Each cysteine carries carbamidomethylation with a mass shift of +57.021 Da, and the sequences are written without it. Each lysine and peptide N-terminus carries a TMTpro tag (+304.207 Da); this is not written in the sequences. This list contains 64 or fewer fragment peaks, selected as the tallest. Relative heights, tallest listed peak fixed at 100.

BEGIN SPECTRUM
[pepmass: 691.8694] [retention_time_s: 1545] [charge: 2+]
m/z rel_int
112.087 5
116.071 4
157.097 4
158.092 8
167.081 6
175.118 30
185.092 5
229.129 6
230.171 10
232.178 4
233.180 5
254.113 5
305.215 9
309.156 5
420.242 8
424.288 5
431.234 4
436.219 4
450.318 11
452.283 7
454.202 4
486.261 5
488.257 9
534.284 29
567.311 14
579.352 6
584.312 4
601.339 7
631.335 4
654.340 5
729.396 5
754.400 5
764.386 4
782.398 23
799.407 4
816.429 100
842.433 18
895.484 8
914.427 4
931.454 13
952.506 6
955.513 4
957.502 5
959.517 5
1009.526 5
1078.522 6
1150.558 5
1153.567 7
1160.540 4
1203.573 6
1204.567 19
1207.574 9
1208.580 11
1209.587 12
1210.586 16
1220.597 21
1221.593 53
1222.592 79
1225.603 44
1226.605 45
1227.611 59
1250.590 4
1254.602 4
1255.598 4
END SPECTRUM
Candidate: FDSQLGGQAR
Chance of being right: 99%
Modifications: only the fixed ones
Molecular formula: C53[13C]7H96N16[15N]2O19
Precursor error: -2.3 ppm
Intensity explained: 34%
Bonds covered: 8 of 9
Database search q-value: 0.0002
Protein: Cingulin (CGN, Q9P2M7)
Precursor neutral mass: 1381.724 Da
Matched peaks: 112.087 = imm. R-NH3, 158.092 = y1-NH3, 175.118 = y1, 229.129 = y2-NH3, 305.215 = intact tag, 424.288 = a1, 431.234 = y4, 452.283 = b1, 488.257 = y5, 567.311 = b2, 584.312 = y6-NH3, 601.339 = y6, 654.340 = b3, 729.396 = y7, 754.400 = a4, 764.386 = b4-H2O, 782.398 = b4, 799.407 = y8-NH3, 816.429 = y8, 895.484 = b5, 914.427 = y9-NH3, 931.454 = y9, 952.506 = b6, 1009.526 = b7

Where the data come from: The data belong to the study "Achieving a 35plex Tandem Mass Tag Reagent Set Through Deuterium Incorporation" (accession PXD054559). Species sampled: Homo sapiens. Sample details: material: cells. The peptides come from proteins digested with trypsin. Precursors were fragmented using HCD.